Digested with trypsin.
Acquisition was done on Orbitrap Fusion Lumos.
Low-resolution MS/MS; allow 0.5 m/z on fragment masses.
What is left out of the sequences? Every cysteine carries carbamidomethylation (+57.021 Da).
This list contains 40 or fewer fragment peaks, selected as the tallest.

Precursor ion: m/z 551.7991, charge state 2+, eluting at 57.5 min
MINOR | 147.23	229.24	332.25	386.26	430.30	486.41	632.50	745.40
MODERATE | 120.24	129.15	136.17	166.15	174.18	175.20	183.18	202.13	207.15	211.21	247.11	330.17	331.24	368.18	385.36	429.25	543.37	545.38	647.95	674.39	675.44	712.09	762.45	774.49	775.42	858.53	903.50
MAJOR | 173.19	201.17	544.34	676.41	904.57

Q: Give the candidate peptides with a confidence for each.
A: SLEVMGTPIR - almost certain, 99%

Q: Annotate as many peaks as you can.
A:
175.20	y_1
385.36	y_3
486.41	y_4
543.37	y_5
674.39	y_6
201.17	b_2
330.17	b_3
429.25	b_4
368.18	y_3-NH3
183.18	b_2-H2O
173.19	a_2

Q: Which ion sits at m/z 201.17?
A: mz=201.17; ion=b_2; description=the first 2 residues (SL), charge 1+

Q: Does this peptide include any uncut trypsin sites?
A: Missed cleavages: none.

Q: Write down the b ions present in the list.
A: b2, b3 and b4.